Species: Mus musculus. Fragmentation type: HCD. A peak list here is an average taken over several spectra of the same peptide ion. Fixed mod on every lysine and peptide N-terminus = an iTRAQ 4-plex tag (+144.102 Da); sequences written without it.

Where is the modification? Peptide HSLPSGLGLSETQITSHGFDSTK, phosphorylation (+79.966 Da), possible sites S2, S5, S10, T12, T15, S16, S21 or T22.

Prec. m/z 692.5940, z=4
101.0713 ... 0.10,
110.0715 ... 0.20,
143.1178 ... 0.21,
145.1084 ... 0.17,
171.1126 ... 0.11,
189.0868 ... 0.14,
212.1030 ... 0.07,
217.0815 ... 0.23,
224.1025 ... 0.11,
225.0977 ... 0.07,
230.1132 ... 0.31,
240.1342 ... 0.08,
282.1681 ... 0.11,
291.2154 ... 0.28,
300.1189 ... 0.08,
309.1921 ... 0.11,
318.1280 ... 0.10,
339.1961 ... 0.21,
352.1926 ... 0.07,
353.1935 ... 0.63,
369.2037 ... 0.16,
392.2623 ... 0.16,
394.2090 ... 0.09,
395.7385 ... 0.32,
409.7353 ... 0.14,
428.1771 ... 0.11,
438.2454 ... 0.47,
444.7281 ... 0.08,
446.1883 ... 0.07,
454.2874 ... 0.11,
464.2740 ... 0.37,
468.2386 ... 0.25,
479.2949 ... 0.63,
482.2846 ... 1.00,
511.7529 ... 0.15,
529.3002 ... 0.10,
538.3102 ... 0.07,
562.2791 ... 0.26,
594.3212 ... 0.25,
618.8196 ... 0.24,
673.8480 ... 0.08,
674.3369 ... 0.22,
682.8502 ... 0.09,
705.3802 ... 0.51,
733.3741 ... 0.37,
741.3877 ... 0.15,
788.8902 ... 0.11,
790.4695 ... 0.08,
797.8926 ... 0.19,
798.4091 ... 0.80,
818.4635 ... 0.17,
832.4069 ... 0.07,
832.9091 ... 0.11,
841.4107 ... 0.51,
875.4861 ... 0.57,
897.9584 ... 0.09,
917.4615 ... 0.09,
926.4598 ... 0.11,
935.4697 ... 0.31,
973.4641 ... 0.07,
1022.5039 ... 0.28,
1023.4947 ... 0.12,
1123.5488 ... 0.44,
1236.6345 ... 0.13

The modification must be on S5, not on S2, to fit b2 at 369.2037 and b3 at 482.2846. The ions y14²⁺ at 841.4107, y15²⁺ at 897.9584 and y16²⁺ at 926.4598 fit S5 and not S10. S5, not T12, is consistent with y12²⁺ at 733.3741, y13²⁺ at 797.8926 and y14²⁺ at 841.4107. S5 is the modified position, so the peptide reads HSLPS[+79.9663]GLGLSETQITSHGFDSTK.

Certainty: confident, 98%
Fragment annotation: 482.28 b3, 798.41 y6, 353.19 b6-H3PO4²⁺, 479.29 y3, 875.49 b8-H3PO4, 705.38 b6-H3PO4, 841.41 y14²⁺, 438.25 b8-H3PO4²⁺, 1123.55 y9, 733.37 y12²⁺, 464.27 b3-H2O, 935.47 y7, 230.11 int TQ, 291.22 y1, 1022.50 y8, 562.28 y9²⁺, 594.32 y4, 468.24 y7²⁺, 618.82 y10²⁺, 217.08 int SE, 674.34 y11-NH3²⁺, 143.12 int GL-CO, 110.07 immonium H, 797.89 y13²⁺, 145.11 cleaved tag, 818.46 b7-H3PO4, 392.26 y2, 369.20 b2, 741.39 y5, 511.75 y8²⁺, 189.09 int TS, 409.74 b7-H3PO4²⁺, 1236.63 y10, 1023.49 y8 isotope, 454.29 a3, 171.11 int GL, 282.17 b1, 832.91 y14-H2O²⁺ isotope, 926.46 y16²⁺, 788.89 y13-H2O²⁺, 318.13 int SET, 101.07 immonium Q, 682.85 y11²⁺, 917.46 y7-H2O, 897.96 y15²⁺, 300.12 int SET-H2O, 673.85 y11-H2O²⁺, 212.10 int TQ-H2O, 446.19 int SETQ, 832.41 y14-H2O²⁺, 225.10 int SH, 973.46 b8